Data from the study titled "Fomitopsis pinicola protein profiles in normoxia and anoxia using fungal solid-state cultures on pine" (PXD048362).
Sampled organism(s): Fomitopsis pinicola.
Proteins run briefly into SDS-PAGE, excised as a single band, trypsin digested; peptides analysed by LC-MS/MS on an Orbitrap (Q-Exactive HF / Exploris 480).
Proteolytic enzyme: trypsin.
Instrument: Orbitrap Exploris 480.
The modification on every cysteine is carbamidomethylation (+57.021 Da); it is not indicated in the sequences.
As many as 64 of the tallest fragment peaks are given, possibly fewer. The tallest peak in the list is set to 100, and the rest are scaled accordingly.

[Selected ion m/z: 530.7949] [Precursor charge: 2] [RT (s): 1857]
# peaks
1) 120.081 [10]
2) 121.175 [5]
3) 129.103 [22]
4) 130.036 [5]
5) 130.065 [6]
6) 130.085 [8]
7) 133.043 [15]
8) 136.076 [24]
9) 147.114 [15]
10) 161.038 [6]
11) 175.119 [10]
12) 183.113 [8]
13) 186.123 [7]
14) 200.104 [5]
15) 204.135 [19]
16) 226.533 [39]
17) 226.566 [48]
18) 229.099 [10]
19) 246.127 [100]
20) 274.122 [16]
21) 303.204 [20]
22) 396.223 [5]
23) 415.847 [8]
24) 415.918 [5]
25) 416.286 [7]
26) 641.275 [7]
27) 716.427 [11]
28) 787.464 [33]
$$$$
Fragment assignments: y1 147.114, y2 204.135, y3 303.204, y4 416.286, y7 716.427, y8 787.464, b2 274.122, y1-H2O 129.103, y1-NH3 130.085, y2-H2O 186.123, a1 133.043, a2 246.127, int AQ 200.104
ID: CIATAQIVGK - 99%
PTMs: only the fixed ones
Calculated monoisotopic mass: 1059.5747 Da
Intensity explained: 59%
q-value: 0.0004
Measured neutral mass: 1059.575 Da
Order not shown by the fragments: C1-I2, T4-Q6